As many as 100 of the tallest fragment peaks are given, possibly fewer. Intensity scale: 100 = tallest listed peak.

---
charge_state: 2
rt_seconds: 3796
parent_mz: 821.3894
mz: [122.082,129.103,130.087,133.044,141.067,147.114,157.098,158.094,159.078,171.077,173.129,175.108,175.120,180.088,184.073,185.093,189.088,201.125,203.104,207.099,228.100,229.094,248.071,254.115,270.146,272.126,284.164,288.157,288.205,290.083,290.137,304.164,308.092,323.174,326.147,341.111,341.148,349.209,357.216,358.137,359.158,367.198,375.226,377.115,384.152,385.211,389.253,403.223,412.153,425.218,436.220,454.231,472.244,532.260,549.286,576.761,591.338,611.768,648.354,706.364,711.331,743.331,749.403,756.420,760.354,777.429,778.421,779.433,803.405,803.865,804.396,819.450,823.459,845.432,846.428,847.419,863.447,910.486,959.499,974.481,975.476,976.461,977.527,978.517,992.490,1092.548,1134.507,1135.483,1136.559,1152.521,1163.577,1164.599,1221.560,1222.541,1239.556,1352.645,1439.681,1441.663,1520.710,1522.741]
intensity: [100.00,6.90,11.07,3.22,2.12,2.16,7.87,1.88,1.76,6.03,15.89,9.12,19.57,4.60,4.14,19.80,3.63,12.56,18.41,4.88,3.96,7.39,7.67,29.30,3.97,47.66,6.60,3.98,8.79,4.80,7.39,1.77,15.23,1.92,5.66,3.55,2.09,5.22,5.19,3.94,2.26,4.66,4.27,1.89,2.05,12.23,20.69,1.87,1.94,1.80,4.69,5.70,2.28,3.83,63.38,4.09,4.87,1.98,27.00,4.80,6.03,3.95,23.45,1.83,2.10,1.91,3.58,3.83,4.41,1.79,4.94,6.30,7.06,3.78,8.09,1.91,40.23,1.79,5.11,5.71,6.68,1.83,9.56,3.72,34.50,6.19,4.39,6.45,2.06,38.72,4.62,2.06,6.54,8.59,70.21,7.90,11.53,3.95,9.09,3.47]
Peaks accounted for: 133.044 imm. C(cam), 158.094 y1-17, 171.077 int. TS-18, 173.129 int. SL-28, 175.108 a2, 175.120 y1, 185.093 b2-18, 189.088 int. TS, 201.125 int. SL, 203.104 b2, 248.071 int. SC[Carbamidomethyl], 270.146 int. SLS-18, 272.126 b3-18, 288.157 int. SLS, 288.205 y2, 290.083 int. C[Carbamidomethyl]E, 290.137 b3, 375.226 a4, 377.115 int. SC[Carbamidomethyl]E, 385.211 b4-18, 389.253 y3, 403.223 b4, 472.244 b5-18, 532.260 y4-17, 549.286 y4, 576.761 y9^2+, 611.768 y10-17^2+, 648.354 y5, 711.331 y12-18^2+, 749.403 y6, 845.432 y7-18, 846.428 y7-17, 863.447 y7, 974.481 y8-18, 975.476 y8-18 iso1, 992.490 y8, 1134.507 y9-18, 1152.521 y9, 1239.556 y10, 1352.645 y11, 1439.681 y12
Match: TTSLSC[Carbamidomethyl]ENTVC[Carbamidomethyl]TLR
Confidence: very strong
Other possibilities: none close
Modified residues: carbamidomethylation on C6 and carbamidomethylation on C11
Elemental formula: C64H112N20O26S2
Calculated monoisotopic mass: 1640.7498 Da
Precursor mass error: +8.8 ppm
Share of listed intensity explained: 61%
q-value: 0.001
Protein's organism: Ixodes scapularis
Observed mass: 1640.764 Da
Termini: one end was not made by the enzyme
Order taken from the database: none

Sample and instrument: Organisms in this study: Ixodes scapularis and Oryctolagus cuniculus. Proteins were proteolysed with trypsin. Data were collected on Q Exactive HF.